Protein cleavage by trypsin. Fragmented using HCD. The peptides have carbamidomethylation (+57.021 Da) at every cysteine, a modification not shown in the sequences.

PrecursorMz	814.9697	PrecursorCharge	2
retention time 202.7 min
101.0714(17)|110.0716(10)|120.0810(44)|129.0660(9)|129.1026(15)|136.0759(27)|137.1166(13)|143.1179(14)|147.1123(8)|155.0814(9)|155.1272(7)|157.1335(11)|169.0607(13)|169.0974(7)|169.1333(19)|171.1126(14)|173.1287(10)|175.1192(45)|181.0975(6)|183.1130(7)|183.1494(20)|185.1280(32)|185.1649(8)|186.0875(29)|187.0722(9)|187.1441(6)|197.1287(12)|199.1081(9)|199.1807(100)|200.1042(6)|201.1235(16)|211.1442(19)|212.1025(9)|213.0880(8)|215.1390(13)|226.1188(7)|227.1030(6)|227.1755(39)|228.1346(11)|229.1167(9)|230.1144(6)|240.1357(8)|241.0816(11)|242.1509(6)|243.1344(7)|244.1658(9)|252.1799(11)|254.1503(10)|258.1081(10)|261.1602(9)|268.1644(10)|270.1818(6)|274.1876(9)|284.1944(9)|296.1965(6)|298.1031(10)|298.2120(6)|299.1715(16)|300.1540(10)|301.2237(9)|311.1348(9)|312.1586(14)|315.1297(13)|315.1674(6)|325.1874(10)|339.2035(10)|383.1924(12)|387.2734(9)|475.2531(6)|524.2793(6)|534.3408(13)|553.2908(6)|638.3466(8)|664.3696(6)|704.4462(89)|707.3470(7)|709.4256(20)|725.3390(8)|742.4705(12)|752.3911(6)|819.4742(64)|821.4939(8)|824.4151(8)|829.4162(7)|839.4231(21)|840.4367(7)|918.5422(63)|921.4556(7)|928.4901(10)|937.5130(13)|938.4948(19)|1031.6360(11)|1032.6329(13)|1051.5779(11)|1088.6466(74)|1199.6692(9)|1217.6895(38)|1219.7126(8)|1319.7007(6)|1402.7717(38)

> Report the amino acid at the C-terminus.
Arginine (R).

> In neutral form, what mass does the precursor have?
1627.925 Da, the result of (m/z minus 1.00728) times 2.

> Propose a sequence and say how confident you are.
LIGQQ(deam)GLVDGLFLVR - strong

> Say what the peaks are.
175.1192 = y1, 274.1876 = y2, 387.2734 = y3, 534.3408 = y4, 704.4462 = y6, 819.4742 = y7, 918.5422 = y8, 1088.6466 = y10, 1217.6895 = y11, 1402.7717 = y13, 227.1755 = b2, 284.1944 = b3, 1199.6692 = y11-H2O, 664.3696 = y12-H2O 2+, 199.1807 = a2, 143.1179 = internal IG-CO, 171.1126 = internal IG, 186.0875 = internal GQ, 187.0722 = internal Q(deam)G, 230.1144 = internal QQ(deam)-CO, 258.1081 = internal QQ(deam), 261.1602 = internal LF, 270.1818 = internal GLV, 299.1715 = internal IGQ, 300.1540 = internal Q(deam)GL, 315.1297 = internal GQQ(deam), 101.0714 = imm Q, 120.0810 = imm F

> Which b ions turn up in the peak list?
b2 and b3.

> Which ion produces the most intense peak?
The peak at m/z 199.1807 belongs to a2, i.e. the first 2 residues (LI), charge 1+, minus CO.

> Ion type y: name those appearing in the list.
y1, y2, y3, y4, y6, y7, y8, y10, y11 and y13.